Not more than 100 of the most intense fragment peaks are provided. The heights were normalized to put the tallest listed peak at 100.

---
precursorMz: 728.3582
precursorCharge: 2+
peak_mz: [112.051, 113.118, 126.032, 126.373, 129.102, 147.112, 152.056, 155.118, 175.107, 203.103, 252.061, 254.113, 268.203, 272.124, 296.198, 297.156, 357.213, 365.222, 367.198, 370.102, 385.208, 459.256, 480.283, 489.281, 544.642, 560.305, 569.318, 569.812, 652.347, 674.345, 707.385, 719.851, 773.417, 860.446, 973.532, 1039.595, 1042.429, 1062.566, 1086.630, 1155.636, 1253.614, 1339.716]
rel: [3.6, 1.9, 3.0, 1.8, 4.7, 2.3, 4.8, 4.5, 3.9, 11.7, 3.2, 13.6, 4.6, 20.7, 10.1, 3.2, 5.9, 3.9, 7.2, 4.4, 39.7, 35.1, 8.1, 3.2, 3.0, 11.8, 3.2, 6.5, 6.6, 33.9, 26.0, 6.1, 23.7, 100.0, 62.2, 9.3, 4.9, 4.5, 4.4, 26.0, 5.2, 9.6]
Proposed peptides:
1) TTS(ph)ILSVNTPGASK	99%
Theoretical neutral mass: 1454.7018 Da
Precursor mass error: +0.0 ppm
Backbone bonds with an ion: 9 of 13
Neutral mass: 1454.702 Da
Explained peaks: {"129.102": "y1-H2O", "147.112": "y1", "175.107": "a2", "203.103": "b2", "272.124": "b3-H3PO4", "370.102": "b3", "385.208": "b4-H3PO4", "459.256": "y5", "560.305": "y6", "674.345": "y7", "719.851": "p-NH3++", "773.417": "y8", "860.446": "y9", "973.532": "y10", "1086.630": "y11", "1155.636": "y12-H3PO4", "1253.614": "y12"}

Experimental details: Organism(s): Exaiptasia diaphana. Sample conditions: material: whole anemones; extract: TiO2 phosphopeptide enrichment after high pH fractionation. Digestion: trypsin. The software merged each recognised isotope cluster into one peak at charge 1.